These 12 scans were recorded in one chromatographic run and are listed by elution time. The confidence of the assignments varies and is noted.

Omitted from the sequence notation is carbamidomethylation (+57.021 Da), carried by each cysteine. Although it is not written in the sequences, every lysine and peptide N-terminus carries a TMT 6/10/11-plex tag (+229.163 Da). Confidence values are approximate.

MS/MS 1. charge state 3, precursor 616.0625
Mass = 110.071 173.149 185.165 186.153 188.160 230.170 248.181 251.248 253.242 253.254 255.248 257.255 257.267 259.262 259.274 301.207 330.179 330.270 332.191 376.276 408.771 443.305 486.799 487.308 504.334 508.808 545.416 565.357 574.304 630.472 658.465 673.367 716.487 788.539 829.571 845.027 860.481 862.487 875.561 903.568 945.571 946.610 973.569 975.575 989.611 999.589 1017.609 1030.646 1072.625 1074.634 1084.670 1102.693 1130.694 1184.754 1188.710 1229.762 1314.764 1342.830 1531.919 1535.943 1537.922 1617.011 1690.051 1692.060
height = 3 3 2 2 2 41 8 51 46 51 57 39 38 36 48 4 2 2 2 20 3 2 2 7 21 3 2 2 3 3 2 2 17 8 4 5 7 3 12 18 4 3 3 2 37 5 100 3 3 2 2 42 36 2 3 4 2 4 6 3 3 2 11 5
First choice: AKGTSNIVLQK
Reliability: near certain, 99%
Elemental formula: C74[13C]12H151N18[15N]3O22; Precursor mass error: +0.0 ppm; Share of listed intensity explained: 43%; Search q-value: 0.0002; Protein: Vitellogenin domain-containing protein (MGAL_10B076141, A0A8B6HLJ4); Residues whose order the peaks leave open: G3-T4
Marked peaks: y1 (376.276); y2 (504.334); y4 (716.487); y5 (829.571); y7 (1030.646); y9 (1188.710); b1 (301.207); b2 (658.465); b4²⁺ (408.771); b5 (903.568); b6 (1017.609); b7 (1130.694); b8 (1229.762); y2-NH3 (487.308); b6-H2O (999.589); a2 (630.472); a6 (989.611); a7 (1102.693); cleaved tag (230.170)

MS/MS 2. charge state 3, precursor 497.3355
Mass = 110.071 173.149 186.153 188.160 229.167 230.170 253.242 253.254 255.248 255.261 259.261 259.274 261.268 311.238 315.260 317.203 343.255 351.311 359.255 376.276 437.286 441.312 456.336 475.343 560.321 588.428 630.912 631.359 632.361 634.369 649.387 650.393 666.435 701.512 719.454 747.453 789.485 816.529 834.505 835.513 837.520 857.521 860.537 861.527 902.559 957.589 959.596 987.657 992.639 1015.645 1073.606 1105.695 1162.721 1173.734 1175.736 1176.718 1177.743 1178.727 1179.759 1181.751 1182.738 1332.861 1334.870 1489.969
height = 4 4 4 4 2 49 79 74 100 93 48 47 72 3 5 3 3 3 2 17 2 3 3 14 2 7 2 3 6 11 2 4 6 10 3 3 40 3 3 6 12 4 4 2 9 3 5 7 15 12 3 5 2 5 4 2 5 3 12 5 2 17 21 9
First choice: SKDLLVK
Reliability: toss-up, 60%
Could also be: SKDILVK (long shot, 30%)
Marked peaks for the leading candidate: y1 (376.276); y2 (475.343); y3 (588.428); y4 (701.512); y5 (816.529); b1 (317.203); b3 (789.485); b4 (902.559); b5 (1015.645); y1-NH3 (359.255); a5 (987.657); cleaved tag (230.170)

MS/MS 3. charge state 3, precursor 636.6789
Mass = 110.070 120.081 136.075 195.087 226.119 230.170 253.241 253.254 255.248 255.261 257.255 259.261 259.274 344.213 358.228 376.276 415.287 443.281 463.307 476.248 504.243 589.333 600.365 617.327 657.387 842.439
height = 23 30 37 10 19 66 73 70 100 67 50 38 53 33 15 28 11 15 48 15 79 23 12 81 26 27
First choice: NCIPQYFVGHSK
Reliability: near certain, 99%
Elemental formula: C81[13C]8H136N20[15N]2O22S; Precursor mass error: +1.0 ppm; Share of listed intensity explained: 53%; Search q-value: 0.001; Protein: Protoporphyrinogen oxidase (MGAL_10B002553, A0A8B6GG85); Residues whose order the peaks leave open: P4-Q5, Y6-V8
Marked peaks: y1 (376.276); y2 (463.307); y3 (600.365); y4 (657.387); b1 (344.213); b2 (504.243); b3 (617.327); b5 (842.439); a2 (476.248); a3 (589.333); int(GH) (195.087); int(PQ) (226.119); imm. H (110.070); imm. F (120.081); imm. Y (136.075); cleaved tag (230.170)

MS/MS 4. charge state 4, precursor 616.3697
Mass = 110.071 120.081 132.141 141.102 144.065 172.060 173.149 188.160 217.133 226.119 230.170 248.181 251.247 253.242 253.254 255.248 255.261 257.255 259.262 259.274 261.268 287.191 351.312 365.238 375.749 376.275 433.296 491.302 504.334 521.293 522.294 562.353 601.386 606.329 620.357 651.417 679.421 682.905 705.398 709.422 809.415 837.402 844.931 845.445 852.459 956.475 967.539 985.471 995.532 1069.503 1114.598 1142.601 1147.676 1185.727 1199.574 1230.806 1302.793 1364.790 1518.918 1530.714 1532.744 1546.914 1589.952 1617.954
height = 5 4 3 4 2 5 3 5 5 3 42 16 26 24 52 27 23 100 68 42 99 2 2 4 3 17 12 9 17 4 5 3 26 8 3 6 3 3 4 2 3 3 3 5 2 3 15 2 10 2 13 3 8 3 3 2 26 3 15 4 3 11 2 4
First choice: KNEKDPFAPFPAGK
Reliability: very likely, 90%
Elemental formula: C104[13C]16H188N22[15N]4O28; Precursor mass error: -0.3 ppm; Share of listed intensity explained: 21%; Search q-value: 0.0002; Protein: Elongation factor 1-gamma (MGAL_10B038562, A0A8B6FH66); Residues whose order the peaks leave open: K1-D5, P6-F7, P9-F10
Marked peaks: y1 (376.275); y2 (433.296); y3 (504.334); y4 (601.386); b5 (1302.793); b7 (1546.914); b8 (1617.954); a7 (1518.918); a8 (1589.952); imm. F (120.081); cleaved tag (230.170)

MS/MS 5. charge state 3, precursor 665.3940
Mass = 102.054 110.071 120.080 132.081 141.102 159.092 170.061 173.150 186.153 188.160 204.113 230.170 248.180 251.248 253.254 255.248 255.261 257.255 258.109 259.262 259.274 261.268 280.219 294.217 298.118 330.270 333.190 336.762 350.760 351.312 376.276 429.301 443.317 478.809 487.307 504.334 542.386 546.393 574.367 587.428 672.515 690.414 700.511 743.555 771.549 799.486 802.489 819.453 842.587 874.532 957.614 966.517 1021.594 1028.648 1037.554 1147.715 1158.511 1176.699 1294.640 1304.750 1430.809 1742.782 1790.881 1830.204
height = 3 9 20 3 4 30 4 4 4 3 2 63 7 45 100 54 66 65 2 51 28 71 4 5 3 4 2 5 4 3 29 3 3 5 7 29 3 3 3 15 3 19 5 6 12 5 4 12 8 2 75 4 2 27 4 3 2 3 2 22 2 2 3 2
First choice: KLAADAFEWQK
Reliability: near certain, 99%
Elemental formula: C85[13C]12H151N18[15N]3O23; Precursor mass error: -0.2 ppm; Share of listed intensity explained: 41%; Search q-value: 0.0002; Protein: non-specific serine/threonine protein kinase (MGAL_10B014120, A0A8B6FHR9); Residues whose order the peaks leave open: none
Marked peaks: y1 (376.276); y2 (504.334); y3 (690.414); y4 (819.453); y5 (966.517); y6 (1037.554); b1 (587.428); b1²⁺ (294.217); b2 (700.511); b2²⁺ (350.760); b3 (771.549); b4 (842.587); b5 (957.614); b6 (1028.648); b8 (1304.750); y2-NH3 (487.307); a2 (672.515); a3 (743.555); int(AAD) (258.109); imm. E (102.054); imm. F (120.080); imm. W (159.092); cleaved tag (230.170)

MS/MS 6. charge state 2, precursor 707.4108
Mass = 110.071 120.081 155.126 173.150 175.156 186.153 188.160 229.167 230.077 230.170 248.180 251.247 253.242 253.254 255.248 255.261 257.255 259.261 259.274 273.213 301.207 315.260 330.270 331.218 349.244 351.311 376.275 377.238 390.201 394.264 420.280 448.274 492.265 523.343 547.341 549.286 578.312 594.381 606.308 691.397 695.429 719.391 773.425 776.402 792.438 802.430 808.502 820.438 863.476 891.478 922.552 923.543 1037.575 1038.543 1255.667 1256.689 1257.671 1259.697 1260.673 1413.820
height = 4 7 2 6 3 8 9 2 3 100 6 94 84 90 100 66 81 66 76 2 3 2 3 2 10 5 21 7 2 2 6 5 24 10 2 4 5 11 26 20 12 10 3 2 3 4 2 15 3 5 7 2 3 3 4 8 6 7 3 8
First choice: FDGGITAFK
Reliability: near certain, 99%
Elemental formula: C61[13C]8H106N12[15N]2O17; Precursor mass error: +0.1 ppm; Share of listed intensity explained: 29%; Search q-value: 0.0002; Protein: Vitellogenin domain-containing protein (MGAL_10B060088, A0A8B6F476); Residues whose order the peaks leave open: none
Marked peaks: y1 (376.275); y2 (523.343); y3 (594.381); y4 (695.429); y7 (922.552); y8 (1037.575); b1 (377.238); b2 (492.265); b3 (549.286); b4 (606.308); b5 (719.391); b6 (820.438); b7 (891.478); b8 (1038.543); b6-H2O (802.430); a1 (349.244); a4 (578.312); a5 (691.397); a7 (863.476); p (1413.820); imm. F (120.081); cleaved tag (230.170)

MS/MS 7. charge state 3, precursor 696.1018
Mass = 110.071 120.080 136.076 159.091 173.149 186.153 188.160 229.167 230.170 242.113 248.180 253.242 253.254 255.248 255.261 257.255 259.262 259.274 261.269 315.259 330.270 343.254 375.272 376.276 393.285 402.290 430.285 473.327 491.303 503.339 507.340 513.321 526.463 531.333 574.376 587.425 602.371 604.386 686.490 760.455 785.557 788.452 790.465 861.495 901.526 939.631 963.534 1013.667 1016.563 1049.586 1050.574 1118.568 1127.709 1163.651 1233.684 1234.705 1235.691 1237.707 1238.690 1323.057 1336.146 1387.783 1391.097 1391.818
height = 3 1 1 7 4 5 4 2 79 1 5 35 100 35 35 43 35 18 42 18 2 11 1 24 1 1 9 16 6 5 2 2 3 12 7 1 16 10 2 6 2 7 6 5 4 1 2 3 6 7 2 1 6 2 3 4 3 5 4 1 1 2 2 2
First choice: KVVLDGGMELIPK
Reliability: very likely, 90%
Elemental formula: C87[13C]12H171N18[15N]3O24S; Precursor mass error: -0.2 ppm; Share of listed intensity explained: 20%; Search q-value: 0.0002; Residues whose order the peaks leave open: L4-D5, M8-E9
Marked peaks: y1 (376.276); y2 (473.327); b1 (587.425); b2 (686.490); b3 (785.557); b3²⁺ (393.285); b5 (1013.667); b5²⁺ (507.340); b7 (1127.709); b9 (1387.783); cleaved tag (230.170)
Likely interfering peptide: ISTAWLDK (2+, m/z 696.42): b2 (430.285); y2 (491.303); b3 (531.333); b4 (602.371); y3 (604.386); y4 (790.465); y5 (861.495); b6 (901.526)

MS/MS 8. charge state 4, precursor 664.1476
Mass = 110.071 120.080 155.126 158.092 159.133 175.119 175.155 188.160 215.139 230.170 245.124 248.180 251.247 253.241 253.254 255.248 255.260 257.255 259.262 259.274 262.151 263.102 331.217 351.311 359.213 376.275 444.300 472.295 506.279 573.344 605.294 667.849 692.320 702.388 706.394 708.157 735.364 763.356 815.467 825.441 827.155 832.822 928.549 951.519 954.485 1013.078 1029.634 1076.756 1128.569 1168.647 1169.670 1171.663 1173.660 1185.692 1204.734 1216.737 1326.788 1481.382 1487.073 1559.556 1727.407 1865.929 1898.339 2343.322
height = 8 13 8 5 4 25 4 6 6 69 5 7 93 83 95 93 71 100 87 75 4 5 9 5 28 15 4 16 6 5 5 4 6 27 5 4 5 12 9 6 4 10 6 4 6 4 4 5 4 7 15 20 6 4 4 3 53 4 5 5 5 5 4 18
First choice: EITELLGKKEFTTTLSR
Reliability: very likely, 90%
Elemental formula: C111[13C]12H208N25[15N]3O35; Precursor mass error: -2.2 ppm; Share of listed intensity explained: 19%; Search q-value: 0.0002; Protein: Hemicentin (MGAL_10B080493, A0A8B6D6P0); Residues whose order the peaks leave open: G7-K9, F11-L15
Marked peaks: y1 (175.119); y2 (262.151); y7 (825.441); y8 (954.485); b1 (359.213); b2 (472.295); b3 (573.344); b4 (702.388); b5 (815.467); b6 (928.549); b16³⁺ (827.155); y1-NH3 (158.092); y2-NH3 (245.124); a1 (331.217); a2 (444.300); imm. F (120.080); cleaved tag (230.170)

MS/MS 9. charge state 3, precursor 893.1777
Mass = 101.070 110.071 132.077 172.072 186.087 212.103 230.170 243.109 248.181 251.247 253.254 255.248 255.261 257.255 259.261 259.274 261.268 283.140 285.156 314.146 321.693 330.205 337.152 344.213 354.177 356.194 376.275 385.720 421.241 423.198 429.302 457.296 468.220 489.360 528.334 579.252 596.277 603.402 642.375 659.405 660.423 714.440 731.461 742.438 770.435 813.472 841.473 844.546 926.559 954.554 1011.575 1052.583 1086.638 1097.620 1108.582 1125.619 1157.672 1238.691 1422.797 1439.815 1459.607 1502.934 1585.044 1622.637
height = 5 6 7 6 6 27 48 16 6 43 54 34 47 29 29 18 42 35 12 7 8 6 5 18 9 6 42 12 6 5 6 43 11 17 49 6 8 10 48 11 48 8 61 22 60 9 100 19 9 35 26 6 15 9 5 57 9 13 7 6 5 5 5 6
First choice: NLANQAIGNLPNAANQLAGNIK
Reliability: near certain, 99%
Elemental formula: C110[13C]8H199N33[15N]2O35; Precursor mass error: +1.3 ppm; Share of listed intensity explained: 69%; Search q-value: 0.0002; Protein: Golgi integral membrane protein 4 (MGAL_10B053528, A0A8B6G398); Residues whose order the peaks leave open: P11-A13, N15-Q16
Marked peaks: y1 (376.275); y2 (489.360); y3 (603.402); y4 (660.423); y5 (731.461); y6 (844.546); y8 (1086.638); y9 (1157.672); y12 (1439.815); b1 (344.213); b2 (457.296); b3 (528.334); b4 (642.375); b5 (770.435); b6 (841.473); b7 (954.554); b8 (1011.575); b9 (1125.619); y5-NH3 (714.440); y12-NH3 (1422.797); a2 (429.302); a5 (742.438); a6 (813.472); a7 (926.559); a9 (1097.620); int(GN) (172.072); int(AN) (186.087); int(PN) (212.103); int(NQ) (243.109); int(PNA) (283.140); int(IGN) (285.156); int(ANQ) (314.146); int(PNAA) (354.177); int(NQL) (356.194); int(PNAAN) (468.220); int(PNAANQ) (596.277); imm. Q (101.070); cleaved tag (230.170)

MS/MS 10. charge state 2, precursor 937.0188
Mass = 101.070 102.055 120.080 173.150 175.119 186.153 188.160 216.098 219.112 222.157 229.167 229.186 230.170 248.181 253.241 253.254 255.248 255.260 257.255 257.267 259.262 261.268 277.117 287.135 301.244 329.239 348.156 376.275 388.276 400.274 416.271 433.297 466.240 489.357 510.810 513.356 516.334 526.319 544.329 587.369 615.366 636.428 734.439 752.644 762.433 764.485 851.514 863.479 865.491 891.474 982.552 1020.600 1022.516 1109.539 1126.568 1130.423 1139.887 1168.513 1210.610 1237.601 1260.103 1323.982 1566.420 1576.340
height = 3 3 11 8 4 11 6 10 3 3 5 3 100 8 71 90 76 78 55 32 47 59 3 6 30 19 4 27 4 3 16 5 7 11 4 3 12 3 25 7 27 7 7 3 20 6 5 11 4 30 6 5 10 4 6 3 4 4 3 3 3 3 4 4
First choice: VSQAFEMSQFIK
Reliability: near certain, 99%
Elemental formula: C80[13C]8H139N17[15N]2O23S; Precursor mass error: +0.5 ppm; Share of listed intensity explained: 40%; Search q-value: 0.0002; Protein: sphingomyelin phosphodiesterase (MGAL_10B028425, A0A8B6CYY2); Residues whose order the peaks leave open: none
Marked peaks: y1 (376.275); y2 (489.357); y3 (636.428); y4 (764.485); y5 (851.514); y6 (982.552); b1 (329.239); b2 (416.271); b3 (544.329); b4 (615.366); b5 (762.433); b6 (891.474); b7 (1022.516); b8 (1109.539); b9 (1237.601); b3-H2O (526.319); a1 (301.244); a2 (388.276); a3 (516.334); a4 (587.369); a5 (734.439); a6 (863.479); int(SQA) (287.135); int(AFE) (348.156); imm. Q (101.070); imm. E (102.055); imm. F (120.080); cleaved tag (230.170)

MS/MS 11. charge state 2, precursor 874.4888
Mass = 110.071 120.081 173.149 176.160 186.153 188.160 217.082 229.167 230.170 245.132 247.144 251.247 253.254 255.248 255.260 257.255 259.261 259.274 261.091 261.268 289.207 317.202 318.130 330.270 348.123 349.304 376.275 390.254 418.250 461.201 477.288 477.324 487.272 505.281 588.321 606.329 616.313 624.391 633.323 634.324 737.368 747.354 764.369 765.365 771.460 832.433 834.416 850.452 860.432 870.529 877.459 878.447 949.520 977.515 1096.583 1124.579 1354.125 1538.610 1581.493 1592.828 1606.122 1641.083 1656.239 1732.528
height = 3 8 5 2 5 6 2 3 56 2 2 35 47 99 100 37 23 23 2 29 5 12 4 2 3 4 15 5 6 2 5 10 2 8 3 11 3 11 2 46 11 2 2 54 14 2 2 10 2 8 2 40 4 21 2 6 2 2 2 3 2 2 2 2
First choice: STSEMLVFFTK
Reliability: near certain, 99%
Elemental formula: C75[13C]8H132N14[15N]2O22S; Precursor mass error: -0.1 ppm; Share of listed intensity explained: 45%; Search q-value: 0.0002; Residues whose order the peaks leave open: none
Marked peaks: y1 (376.275); y2 (477.324); y3 (624.391); y4 (771.460); y5 (870.529); b1 (317.202); b2 (418.250); b3 (505.281); b4 (634.324); b5 (765.365); b6 (878.447); b7 (977.515); b8 (1124.579); b3-H2O (487.272); b4-H2O (616.313); b5-H2O (747.354); b6-H2O (860.432); a1 (289.207); a2 (390.254); a3 (477.288); a4 (606.329); a5 (737.368); a6 (850.452); a7 (949.520); a8 (1096.583); int(TSE) (318.130); int(SEM) (348.123); imm. F (120.081); cleaved tag (230.170)

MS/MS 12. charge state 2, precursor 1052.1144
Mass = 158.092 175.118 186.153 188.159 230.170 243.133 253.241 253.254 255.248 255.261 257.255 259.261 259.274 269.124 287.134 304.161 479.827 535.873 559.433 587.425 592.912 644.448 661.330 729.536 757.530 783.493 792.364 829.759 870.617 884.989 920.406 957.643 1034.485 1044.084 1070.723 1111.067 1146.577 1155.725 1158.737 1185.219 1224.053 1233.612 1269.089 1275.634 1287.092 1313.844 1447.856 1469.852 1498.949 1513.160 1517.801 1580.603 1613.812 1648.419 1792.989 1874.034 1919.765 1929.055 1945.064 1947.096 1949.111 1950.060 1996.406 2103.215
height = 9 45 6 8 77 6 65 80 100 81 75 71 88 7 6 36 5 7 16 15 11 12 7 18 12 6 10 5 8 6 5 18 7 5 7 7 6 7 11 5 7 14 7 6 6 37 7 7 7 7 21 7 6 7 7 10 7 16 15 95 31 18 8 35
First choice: KGILSLLEMNLEER
Reliability: near certain, 99%
Elemental formula: C87[13C]8H165N21[15N]2O27S; Precursor mass error: -1.5 ppm; Share of listed intensity explained: 25%; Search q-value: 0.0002; Protein: Vitellogenin (MGAL_10B083961, A0A8B6F3S5); Residues whose order the peaks leave open: E8-E12
Marked peaks: y1 (175.118); y2 (304.161); y7 (920.406); y9 (1146.577); y10 (1233.612); b1 (587.425); b2 (644.448); b3 (757.530); b4 (870.617); b5 (957.643); b6 (1070.723); y1-NH3 (158.092); y2-NH3 (287.134); a1 (559.433); a3 (729.536); p (2103.215); cleaved tag (230.170)

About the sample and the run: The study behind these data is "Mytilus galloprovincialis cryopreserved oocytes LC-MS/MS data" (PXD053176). Taxon: Mytilus galloprovincialis. The sample was digested using trypsin. Tandem mass spectra were obtained on LTQ Orbitrap Elite.